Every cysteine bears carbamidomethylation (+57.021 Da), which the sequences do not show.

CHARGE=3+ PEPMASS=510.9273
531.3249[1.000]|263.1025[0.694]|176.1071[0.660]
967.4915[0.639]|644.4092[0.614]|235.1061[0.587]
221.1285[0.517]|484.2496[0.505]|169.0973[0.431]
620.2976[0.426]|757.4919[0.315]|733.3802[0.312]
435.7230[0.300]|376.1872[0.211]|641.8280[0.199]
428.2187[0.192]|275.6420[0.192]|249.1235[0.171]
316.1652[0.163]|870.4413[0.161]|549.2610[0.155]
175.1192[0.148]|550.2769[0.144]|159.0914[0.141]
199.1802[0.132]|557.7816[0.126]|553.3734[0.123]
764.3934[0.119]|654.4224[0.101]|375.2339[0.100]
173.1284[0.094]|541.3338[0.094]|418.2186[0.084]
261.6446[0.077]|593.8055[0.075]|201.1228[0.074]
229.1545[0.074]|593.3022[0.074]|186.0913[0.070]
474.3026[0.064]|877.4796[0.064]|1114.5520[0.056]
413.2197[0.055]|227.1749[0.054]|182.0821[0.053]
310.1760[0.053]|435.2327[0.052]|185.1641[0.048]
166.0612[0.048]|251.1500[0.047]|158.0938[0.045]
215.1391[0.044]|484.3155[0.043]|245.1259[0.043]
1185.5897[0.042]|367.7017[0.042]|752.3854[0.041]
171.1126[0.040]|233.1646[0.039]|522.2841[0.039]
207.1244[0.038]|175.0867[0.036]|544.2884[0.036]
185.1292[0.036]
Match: FTPAFPHLAMGWR (very high)
Mods: none; Formula: C74H103N19O15S; Calculated monoisotopic mass: 1529.7602 Da; Precursor mass error: -0.1 ppm; Intensity explained: 41%; Bond coverage: 10 of 12; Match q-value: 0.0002; From protein: Sulfide-quinone reductase (sqr, O67931); Residues: 41-53; Organism: Aquifex aeolicus; Measured neutral mass: 1529.760 Da; Cleavage: one end was not made by the enzyme; Stretches of unproven order: F1-T2, G11-W12
Peak assignments: 175.1192 -> y_1, 418.2186 -> y_3, 549.2610 -> y_4, 620.2976 -> y_5, 733.3802 -> y_6, 870.4413 -> y_7, 435.7230 -> y_7²⁺, 967.4915 -> y_8, 484.2496 -> y_8²⁺, 1114.5520 -> y_9, 557.7816 -> y_9²⁺, 1185.5897 -> y_10, 593.3022 -> y_10²⁺, 641.8280 -> y_11²⁺, 428.2187 -> y_11³⁺, 249.1235 -> b_2, 158.0938 -> y_1-NH3, 221.1285 -> a_2, 316.1652 -> internal-PAF, 413.2197 -> internal-PAFP, 550.2769 -> internal-PAFPH, 159.0914 -> imm W, 593.8055 -> y_10²⁺+i

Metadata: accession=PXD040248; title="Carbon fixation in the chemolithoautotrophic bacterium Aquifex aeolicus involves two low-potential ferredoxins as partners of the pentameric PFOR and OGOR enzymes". organism=Aquifex aeolicus. Sample conditions: strain: VF5; material: cells; medium: SME mineral medium with thiosulfate under H2/CO2; time: late exponential phase; extract: total protein extract (5% SDS), S-Trap digestion. The protease here was trypsin. The spectra come from Q Exactive, and fragmentation was by HCD.